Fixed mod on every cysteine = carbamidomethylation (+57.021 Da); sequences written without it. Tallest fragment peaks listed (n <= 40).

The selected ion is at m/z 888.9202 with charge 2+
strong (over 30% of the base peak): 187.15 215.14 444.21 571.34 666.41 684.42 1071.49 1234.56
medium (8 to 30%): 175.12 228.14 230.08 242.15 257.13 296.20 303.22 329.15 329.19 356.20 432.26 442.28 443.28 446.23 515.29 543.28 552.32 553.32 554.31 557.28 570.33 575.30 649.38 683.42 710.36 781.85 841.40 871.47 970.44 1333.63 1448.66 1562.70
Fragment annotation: 175.12: y1, 303.22: y2, 432.26: y3, 710.36: y5, 841.40: y6, 970.44: y7, 1071.49: y8, 1234.56: y9, 1333.63: y10, 1448.66: y11, 1562.70: y12, 781.85: y12²⁺, 215.14: b2, 329.19: b3, 444.21: b4, 187.15: a2, 228.14: int LN, 230.08: int ND, 329.15: int NDV
Assignment: TLNDVYTEMYDEKR (high)
PTMs: none
Elemental formula: C76H117N19O28S
Monoisotopic mass: 1775.8036 Da
Precursor error: +12.5 ppm
Explained intensity: 59%
Bonds covered: 11 of 13
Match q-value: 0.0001
Source protein: DUF1507 domain-containing protein (CKN69_11195, A0A2R8A1F9)
Protein's organism: Carnobacterium divergens
Precursor neutral mass: 1775.826 Da
Residues the ladder does not order: T1-L2, Y10-D11

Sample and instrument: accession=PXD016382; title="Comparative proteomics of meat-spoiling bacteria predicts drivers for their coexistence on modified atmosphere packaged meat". Sample conditions: material: bacterial cells; medium: meat simulation medium; time: exponential growth phase. The sample was digested using trypsin. The instrument was Q Exactive HF-X, and the fragmentation method was HCD.